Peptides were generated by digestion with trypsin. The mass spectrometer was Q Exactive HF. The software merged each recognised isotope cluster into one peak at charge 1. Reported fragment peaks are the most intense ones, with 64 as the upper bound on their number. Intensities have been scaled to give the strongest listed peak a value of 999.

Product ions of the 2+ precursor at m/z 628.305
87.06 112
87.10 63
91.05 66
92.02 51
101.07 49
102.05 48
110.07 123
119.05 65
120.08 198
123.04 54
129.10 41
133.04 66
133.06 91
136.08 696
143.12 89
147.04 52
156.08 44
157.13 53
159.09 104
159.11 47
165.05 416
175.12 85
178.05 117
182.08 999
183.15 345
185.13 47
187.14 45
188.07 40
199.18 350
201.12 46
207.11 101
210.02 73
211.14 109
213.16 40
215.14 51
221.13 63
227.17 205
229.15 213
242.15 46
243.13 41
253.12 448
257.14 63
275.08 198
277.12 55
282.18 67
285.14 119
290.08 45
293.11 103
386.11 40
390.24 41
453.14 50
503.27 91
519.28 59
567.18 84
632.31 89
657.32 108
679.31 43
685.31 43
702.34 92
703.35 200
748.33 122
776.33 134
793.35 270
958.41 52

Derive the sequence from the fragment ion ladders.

Charge 2+ and m/z 628.305 put the neutral mass of the precursor at 1254.595 Da.

Stepping through the b ions from the N-terminus, beginning from a proton (1.007):
b2 227.17: +226.16 = tentatively L/I + L/I
b3 390.24: +163.07 = Y
b4 519.28: +129.04 = E
b5 679.31: +160.03 = C(+57.02)
b6 793.35: +114.04 = N
What is left from the last b ion to MH+ less water: 444.24 = a gap that this step does not resolve

Combined: {226.16}YEC(cam)N{444.24}. These steps give only the mass of each gap.

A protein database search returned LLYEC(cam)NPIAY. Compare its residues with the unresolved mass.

LL accounts for the 226.16 gap (calc. 226.168).
PIAY accounts for the 444.24 gap (calc. 444.237).
Its calculated mass is 1254.595 Da, and the precursor gives 1254.595.

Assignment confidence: 99%
Assigned peaks: 87.06 Imm-N | 102.05 Imm-E | 133.04 Imm-C(cam) | 136.08 Imm-Y | 182.08 y1 | 199.18 a2 | 227.17 b2 | 253.12 y2 | 282.18 internal PIA | 390.24 b3 | 453.14 internal YEC(cam) | 519.28 b4 | 567.18 internal YEC(cam)N | 679.31 b5 | 776.33 b6-NH3 | 793.35 b6